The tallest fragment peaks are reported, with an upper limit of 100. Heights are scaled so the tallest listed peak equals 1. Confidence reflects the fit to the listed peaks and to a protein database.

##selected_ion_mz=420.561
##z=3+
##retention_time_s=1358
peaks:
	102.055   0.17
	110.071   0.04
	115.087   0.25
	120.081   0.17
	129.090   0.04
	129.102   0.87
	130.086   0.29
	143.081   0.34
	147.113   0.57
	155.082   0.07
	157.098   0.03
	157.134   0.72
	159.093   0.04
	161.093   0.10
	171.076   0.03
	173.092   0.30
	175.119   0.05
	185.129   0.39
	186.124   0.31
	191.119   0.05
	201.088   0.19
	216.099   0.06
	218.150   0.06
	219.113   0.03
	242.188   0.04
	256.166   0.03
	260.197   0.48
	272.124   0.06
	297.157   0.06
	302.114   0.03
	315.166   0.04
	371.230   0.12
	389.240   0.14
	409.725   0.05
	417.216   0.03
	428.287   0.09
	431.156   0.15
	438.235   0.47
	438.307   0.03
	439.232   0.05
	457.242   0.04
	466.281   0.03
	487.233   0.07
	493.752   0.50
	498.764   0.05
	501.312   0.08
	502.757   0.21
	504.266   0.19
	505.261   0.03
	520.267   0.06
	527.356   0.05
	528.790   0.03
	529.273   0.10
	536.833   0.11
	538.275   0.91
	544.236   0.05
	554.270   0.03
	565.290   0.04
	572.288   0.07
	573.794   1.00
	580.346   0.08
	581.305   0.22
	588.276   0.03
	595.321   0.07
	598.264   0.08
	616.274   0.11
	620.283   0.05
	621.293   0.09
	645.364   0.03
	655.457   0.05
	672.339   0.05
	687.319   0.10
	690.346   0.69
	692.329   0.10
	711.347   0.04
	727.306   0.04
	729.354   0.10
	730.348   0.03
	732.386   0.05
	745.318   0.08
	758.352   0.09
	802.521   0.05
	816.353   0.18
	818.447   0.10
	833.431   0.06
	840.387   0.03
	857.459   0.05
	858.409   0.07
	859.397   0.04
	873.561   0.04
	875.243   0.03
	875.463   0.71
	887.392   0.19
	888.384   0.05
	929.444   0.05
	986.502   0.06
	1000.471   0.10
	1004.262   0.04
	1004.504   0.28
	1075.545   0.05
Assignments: y10++ at 573.794 | y9++ at 538.275 | y1-H2O at 129.102 | a2 at 157.134 | y7 at 875.463 | y5 at 690.346 | y1 at 147.113 | y8-H2O++ at 493.752 | y2 at 260.197 | y7++ at 438.235 | b2 at 185.129 | internal AA at 143.081 | internal GK at 186.124 | internal AE-CO at 173.092 | y1-NH3 at 130.086 | y8 at 1004.504 | internal AA-CO at 115.087 | y8++ at 502.757 | y4 at 504.266 | internal AE at 201.088 | immonium E at 102.055 | internal WDE at 431.156 | y3 at 389.240 | y3-H2O at 371.230 | y6 at 818.447 | y9-H2O++ at 529.273 | b9 at 1000.471 | internal GKWD at 487.233 | y8-H2O at 986.502 | internal AAE at 272.124 | internal EGK-H2O at 297.157 | y5-H2O at 672.339 | y6++ at 409.725 | y9 at 1075.545 | y7-H2O at 857.459 | immonium W at 159.093 | y2-H2O at 242.188 | internal EGK at 315.166 | internal WD at 302.114 | b3 at 256.166
Best hit: LAAEGKWDELK [confident, 99%]
Formula: C57H90N14O18; Theoretical neutral mass: 1258.6558 Da; From protein: Large ribosomal subunit protein bL21 (rplU, F0RE87); Protein positions: 191-201; Species: Cellulophaga lytica; Neutral mass: 1258.661 Da; Stretches of unproven order: none
Likely also present: TSAGAAFKVPIAK, 3+, precursor 420.92. Ions: y2 at 218.150 | y4 at 428.287 | y5 at 527.356 | y7 at 802.521 | y8 at 873.561

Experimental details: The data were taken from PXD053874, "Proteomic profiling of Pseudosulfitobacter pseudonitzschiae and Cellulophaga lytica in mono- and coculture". The study covers Cellulophaga lytica and Pseudosulfitobacter pseudonitzschiae. Proteolysis: trypsin. Acquired on Orbitrap Exploris 480 with HCD.